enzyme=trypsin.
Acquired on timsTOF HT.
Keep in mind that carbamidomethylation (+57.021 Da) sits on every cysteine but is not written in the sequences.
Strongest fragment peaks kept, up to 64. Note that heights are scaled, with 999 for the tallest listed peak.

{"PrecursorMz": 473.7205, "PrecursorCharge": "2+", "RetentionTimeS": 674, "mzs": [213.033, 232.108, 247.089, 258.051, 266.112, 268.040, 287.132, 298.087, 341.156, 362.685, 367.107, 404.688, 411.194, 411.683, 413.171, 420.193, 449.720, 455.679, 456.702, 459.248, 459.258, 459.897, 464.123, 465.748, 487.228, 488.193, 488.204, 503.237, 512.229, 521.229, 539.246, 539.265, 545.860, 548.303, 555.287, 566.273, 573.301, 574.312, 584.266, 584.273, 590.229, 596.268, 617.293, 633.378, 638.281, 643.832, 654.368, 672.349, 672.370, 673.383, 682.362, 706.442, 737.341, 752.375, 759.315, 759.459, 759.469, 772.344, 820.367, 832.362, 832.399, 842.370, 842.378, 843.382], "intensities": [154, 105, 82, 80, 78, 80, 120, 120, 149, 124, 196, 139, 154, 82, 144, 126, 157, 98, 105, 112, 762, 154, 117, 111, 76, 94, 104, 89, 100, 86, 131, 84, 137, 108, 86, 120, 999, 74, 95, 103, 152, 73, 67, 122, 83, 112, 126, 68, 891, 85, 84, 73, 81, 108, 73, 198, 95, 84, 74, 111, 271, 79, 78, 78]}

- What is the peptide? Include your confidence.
  NCVNPQSK - 95%

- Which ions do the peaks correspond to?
  459.258: y4; 573.301: y5; 672.370: y6; 832.399: y7; 488.193: b4; 555.287: y5-18; 247.089: a2

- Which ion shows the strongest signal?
  m/z 573.301: y5, the last 5 residues (NPQSK), charge 1+.

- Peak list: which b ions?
  b4.

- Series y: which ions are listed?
  y4, y5, y6 and y7.

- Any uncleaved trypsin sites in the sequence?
  None were missed.